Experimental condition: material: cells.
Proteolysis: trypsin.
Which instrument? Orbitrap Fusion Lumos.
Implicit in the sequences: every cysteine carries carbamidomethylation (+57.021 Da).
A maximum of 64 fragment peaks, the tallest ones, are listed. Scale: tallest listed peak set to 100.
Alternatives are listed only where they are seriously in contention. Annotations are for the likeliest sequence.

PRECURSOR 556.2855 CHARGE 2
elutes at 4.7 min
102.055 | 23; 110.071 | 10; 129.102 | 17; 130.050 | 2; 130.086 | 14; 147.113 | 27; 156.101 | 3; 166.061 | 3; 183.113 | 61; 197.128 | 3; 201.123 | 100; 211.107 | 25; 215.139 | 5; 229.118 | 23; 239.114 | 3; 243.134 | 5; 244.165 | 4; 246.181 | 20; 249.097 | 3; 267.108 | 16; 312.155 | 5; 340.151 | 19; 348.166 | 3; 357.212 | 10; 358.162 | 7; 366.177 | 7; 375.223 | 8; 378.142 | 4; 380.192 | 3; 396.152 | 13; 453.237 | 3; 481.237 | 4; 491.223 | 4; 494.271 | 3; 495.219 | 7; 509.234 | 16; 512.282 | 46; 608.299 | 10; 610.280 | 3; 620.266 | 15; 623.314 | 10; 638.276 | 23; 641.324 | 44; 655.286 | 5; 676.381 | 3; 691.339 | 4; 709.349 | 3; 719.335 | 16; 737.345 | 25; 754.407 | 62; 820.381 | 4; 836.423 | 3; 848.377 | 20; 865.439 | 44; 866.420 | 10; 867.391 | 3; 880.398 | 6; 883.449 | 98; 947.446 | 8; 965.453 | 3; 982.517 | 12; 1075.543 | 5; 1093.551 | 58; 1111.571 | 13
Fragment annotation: {"y(1) +K": 147.11, "y(2) +V": 246.18, "y(3) +E": 375.22, "y(4) +H": 512.28, "y(5) +E": 641.32, "y(6) +L": 754.41, "y(7) +E": 883.45, "y(8) +V": 982.52, "b(2) +EV": 229.12, "b(3) +E": 358.16, "b(6) +LEH": 737.35, "b(8) +EV": 965.45, "y(1)-H2O": 129.10, "y(1)-NH3": 130.09, "y(3)-H2O": 357.21, "y(4)-H2O": 494.27, "y(5)-H2O": 623.31, "y(7)-H2O": 865.44, "y(7)-NH3": 866.42, "b(2)-H2O": 211.11, "b(3)-H2O": 340.15, "b(4)-H2O": 453.24, "b(6)-H2O": 719.34, "b(7)-H2O": 848.38, "b(8)-H2O": 947.45, "a(1)": 102.06, "a(2)": 201.12, "a(6)": 709.35, "internal-EL-CO": 215.14, "internal-EH-CO": 239.11, "internal-EL": 243.13, "internal-EH-H2O": 249.10, "internal-EH": 267.11, "internal-HEV-H2O": 348.17, "internal-HEV": 366.18, "internal-EHE-H2O": 378.14, "internal-LEH": 380.19, "internal-EHE": 396.15, "internal-EHEV": 495.22, "internal-ELEH": 509.23, "immonium H": 110.07}
Best hit: EVELEHEVK
Certainty: 99%
Monoisotopic mass: 1110.5557 Da
Precursor mass error: +0.7 ppm
Cleavages seen: 8 of 8
Measured neutral mass: 1110.556 Da
Residues whose order the peaks leave open: none